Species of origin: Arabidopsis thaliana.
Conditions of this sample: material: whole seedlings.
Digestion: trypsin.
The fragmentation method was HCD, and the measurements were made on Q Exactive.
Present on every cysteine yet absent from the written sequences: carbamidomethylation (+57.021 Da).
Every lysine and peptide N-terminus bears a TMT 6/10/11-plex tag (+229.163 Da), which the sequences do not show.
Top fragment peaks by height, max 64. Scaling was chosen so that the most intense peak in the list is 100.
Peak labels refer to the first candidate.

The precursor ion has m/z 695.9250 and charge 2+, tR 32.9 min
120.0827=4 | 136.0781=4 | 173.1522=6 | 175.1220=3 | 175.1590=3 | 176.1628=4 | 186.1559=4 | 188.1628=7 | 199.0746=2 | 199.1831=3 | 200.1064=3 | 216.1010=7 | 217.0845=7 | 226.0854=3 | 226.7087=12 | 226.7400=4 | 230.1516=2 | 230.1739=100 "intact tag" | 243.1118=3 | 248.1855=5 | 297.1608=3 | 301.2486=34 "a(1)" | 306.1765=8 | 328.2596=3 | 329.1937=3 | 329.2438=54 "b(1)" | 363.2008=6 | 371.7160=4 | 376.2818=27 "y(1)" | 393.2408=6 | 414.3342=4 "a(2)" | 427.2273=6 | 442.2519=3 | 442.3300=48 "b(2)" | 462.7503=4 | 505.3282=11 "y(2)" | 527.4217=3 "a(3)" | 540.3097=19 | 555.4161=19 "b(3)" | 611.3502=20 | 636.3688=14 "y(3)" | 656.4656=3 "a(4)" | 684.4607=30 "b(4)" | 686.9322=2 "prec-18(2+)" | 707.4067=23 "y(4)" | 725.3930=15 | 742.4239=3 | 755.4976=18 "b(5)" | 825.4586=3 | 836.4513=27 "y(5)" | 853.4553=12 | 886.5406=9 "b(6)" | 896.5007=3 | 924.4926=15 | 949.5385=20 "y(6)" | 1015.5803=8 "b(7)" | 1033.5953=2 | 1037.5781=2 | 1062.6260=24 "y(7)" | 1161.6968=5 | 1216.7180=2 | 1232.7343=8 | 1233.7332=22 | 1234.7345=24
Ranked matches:
1. VLIEAMEK - 90%
Error: +3.4 ppm; Explained intensity: 63%; Cleavages seen: 7 of 7; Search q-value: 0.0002; Protein match: Large ribosomal subunit protein eL14z (RPL14A, Q9SIM4); Protein positions: 70-77; Protein's organism: Arabidopsis thaliana; Observed mass: 1389.835 Da; Residues the ladder does not order: none
Looks chimeric with: YFANQALNSIDGSTAAQS, charge 3, m/z 696.35; its peaks: 540.3097 (b(2)), 611.3502 (b(3)), 725.3930 (b(4)), 853.4553 (b(5)), 924.4926 (b(6)), 1037.5781 (b(7))